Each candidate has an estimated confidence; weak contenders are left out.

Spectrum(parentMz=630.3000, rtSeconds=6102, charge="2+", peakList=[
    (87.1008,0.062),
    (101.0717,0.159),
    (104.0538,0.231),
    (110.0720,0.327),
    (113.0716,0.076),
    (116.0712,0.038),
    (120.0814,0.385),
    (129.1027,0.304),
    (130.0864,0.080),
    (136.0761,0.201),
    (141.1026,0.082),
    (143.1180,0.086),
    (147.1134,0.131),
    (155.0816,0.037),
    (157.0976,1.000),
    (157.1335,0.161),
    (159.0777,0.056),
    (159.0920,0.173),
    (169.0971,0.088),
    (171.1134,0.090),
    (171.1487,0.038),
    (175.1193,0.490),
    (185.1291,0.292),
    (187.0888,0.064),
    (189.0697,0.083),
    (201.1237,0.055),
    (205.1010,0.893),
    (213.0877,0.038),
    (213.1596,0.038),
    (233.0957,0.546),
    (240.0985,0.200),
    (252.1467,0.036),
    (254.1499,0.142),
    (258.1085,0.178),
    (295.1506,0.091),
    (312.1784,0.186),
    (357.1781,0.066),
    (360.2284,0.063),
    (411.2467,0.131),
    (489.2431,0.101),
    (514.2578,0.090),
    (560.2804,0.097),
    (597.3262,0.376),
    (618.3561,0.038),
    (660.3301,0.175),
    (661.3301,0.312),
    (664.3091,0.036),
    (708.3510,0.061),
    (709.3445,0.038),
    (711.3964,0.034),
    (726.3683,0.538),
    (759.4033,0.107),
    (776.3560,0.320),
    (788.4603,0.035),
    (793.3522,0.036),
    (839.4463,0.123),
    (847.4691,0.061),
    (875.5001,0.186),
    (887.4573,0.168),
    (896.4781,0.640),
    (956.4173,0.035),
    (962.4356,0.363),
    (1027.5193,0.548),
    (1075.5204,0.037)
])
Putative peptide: TMMGIEWVHR
How sure: 90%
PTMs: none; Formula: C55H86N16O14S2; Precursor error: -7.6 ppm; Intensity explained: 48%; Observed mass: 1258.585 Da
Identified fragments:
M immonium 104.0538
H immonium 110.0720
GI-28 internal 143.1180
W immonium 159.0920
GI internal 171.1134
y1 175.1193
MG internal 189.0697
a2 205.1010
b2 233.0957
y2-17 295.1506
y2 312.1784
y3 411.2467
y8^2 514.2578
y4 597.3262
y5-17 709.3445
y5 726.3683
y6 839.4463
y7 896.4781
y8 1027.5193
Likely also present: LAIWDTAGQER, charge 2, m/z 630.32; its peaks: b2 185.1291, y4 489.2431, y5 560.2804, y6 661.3301, y7 776.3560, y8 962.4356, y9 1075.5204

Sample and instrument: The sample was obtained from Homo sapiens. For digestion, trypsin was used. Fragmented using HCD.